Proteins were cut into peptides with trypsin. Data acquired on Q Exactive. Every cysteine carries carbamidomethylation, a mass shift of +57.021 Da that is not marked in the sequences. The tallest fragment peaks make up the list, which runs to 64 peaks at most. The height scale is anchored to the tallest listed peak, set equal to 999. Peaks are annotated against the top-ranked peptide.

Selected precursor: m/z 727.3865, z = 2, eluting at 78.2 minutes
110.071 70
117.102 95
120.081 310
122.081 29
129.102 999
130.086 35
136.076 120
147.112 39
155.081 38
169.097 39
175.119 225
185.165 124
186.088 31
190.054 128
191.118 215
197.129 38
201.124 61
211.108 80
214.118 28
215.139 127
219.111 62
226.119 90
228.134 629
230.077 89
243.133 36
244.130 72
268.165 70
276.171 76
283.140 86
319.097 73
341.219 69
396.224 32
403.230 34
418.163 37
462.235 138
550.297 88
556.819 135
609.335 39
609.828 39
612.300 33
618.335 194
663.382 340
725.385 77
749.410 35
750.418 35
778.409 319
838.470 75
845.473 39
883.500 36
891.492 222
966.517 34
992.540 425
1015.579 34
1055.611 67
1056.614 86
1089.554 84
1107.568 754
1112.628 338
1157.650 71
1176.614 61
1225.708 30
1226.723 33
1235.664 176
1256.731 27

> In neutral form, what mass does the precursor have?
The calculation (m/z − 1.00728) × 2 returns 1452.758 Da.

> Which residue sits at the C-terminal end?
R (arginine).

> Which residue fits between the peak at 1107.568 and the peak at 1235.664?
The spacing comes out at 128.096. That corresponds to lysine (K), residue mass 128.095.

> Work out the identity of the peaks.
120.08 = immonium F, 175.12 = y_1, 191.12 = a_2, 197.13 = int(TI-H2O), 215.14 = int(TI), 219.11 = b_2, 244.13 = int(KD), 276.17 = int(FK), 403.23 = y_3, 462.24 = b_4, 550.30 = y_4, 609.34 = y_10-H2O^2, 609.83 = y_10-NH3^2, 618.34 = y_10^2, 663.38 = y_5, 778.41 = y_6, 891.49 = y_7, 992.54 = y_8, 1089.55 = y_9-H2O, 1107.57 = y_9, 1235.66 = y_10

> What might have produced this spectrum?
{"AFKDTIDLFVER": "confident, 99%"}
Probably co-isolated: VQLPGLSQELLQK, 2+, precursor 726.92. Ions: 147.11 = y_1, 228.13 = b_2, 341.22 = b_3, 845.47 = y_7, 1015.58 = y_9, 1112.63 = y_10, 1225.71 = y_11